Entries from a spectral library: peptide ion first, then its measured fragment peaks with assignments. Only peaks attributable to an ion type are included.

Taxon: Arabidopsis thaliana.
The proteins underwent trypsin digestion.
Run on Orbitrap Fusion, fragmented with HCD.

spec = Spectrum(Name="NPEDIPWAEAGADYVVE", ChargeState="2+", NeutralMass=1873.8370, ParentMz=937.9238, mz=np.array([136.075, 148.060, 171.148, 195.075, 199.144, 201.086, 212.104, 244.093, 247.129, 251.102, 279.098, 284.140, 315.130, 329.148, 342.131, 355.177, 439.148, 455.216, 456.173, 484.219, 541.263, 552.231, 555.256, 569.258, 666.313, 852.391, 923.429, 1052.469, 1123.506, 1366.594]), I=np.array([915, 301, 147, 129, 152, 138, 159, 87, 652, 110, 172, 183, 314, 94, 272, 206, 240, 122, 1000, 357, 229, 164, 208, 867, 92, 185, 394, 224, 160, 268]), ann=["imm. Y", "y1", "internal-VV-CO", "b2-NH3", "internal-VV", "internal-AE", "b2", "internal-GAD", "y2", "internal-DY-CO", "internal-DY", "internal-PW", "internal-AGAD", "internal-AEAG", "internal-PED", "internal-PWA", "b4-NH3", "internal-PEDI", "b4", "internal-PWAE", "a5", "b5-NH3", "internal-PWAEA", "b5", "b6", "b7", "b8", "b9", "b10", "b13"])
ID confidence: secure, 99%

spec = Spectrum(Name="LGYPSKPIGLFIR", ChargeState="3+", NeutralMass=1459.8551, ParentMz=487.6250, mz=np.array([120.081, 136.075, 171.113, 185.091, 216.134, 313.188, 435.270, 472.309, 564.352, 605.379, 815.515, 1030.647]), I=np.array([39, 706, 84, 60, 155, 142, 67, 169, 219, 187, 1000, 92]), ann=["imm. F", "imm. Y", "b2", "internal-PS", "internal-SK", "internal-PSK", "y3", "y8++", "y10++", "y5", "y7", "y9"])
ID confidence: secure, 99%

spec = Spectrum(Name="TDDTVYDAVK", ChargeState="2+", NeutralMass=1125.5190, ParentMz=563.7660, mz=np.array([84.080, 129.102, 130.086, 136.076, 147.113, 173.129, 189.087, 199.071, 201.124, 217.082, 231.062, 246.181, 279.098, 298.139, 314.098, 316.150, 317.219, 332.109, 350.134, 378.167, 415.146, 431.178, 432.245, 433.157, 446.723, 449.202, 479.215, 504.234, 514.216, 595.307, 694.375, 795.422, 892.434, 910.448, 1007.467, 1025.474]), I=np.array([73, 109, 119, 62, 289, 60, 844, 117, 63, 1000, 68, 182, 79, 141, 225, 83, 308, 430, 281, 138, 255, 46, 302, 161, 48, 216, 41, 94, 55, 944, 595, 525, 88, 955, 72, 285]), ann=["imm. K-NH3", "y1-H2O", "y1-NH3", "imm. Y", "y1", "internal-TV-CO", "a2", "b2-H2O", "internal-TV", "b2", "internal-DD", "y2", "internal-YD", "internal-DTV-H2O", "b3-H2O", "internal-DTV", "y3", "b3", "internal-YDA", "internal-VYD", "b4-H2O", "internal-DDTV", "y4", "b4", "y8-H2O++", "internal-VYDA", "internal-DTVY", "y9-H2O++", "b5-H2O", "y5", "y6", "y7", "y8-H2O", "y8", "y9-H2O", "y9"])
ID confidence: secure, 99%

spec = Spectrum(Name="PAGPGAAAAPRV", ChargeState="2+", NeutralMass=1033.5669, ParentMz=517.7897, mz=np.array([141.102, 169.097, 226.118, 283.141, 405.234, 433.744, 442.276, 451.232, 513.315, 584.352, 655.388, 712.407, 809.464, 866.484, 937.517]), I=np.array([664, 417, 455, 131, 374, 125, 158, 166, 554, 522, 266, 404, 430, 1000, 456]), ann=["a2", "b2", "b3", "internal-AGPG", "y9++", "y10++", "y4", "b6", "y5", "y6", "y7", "y8", "y9", "y10", "y11"])
ID confidence: secure, 99%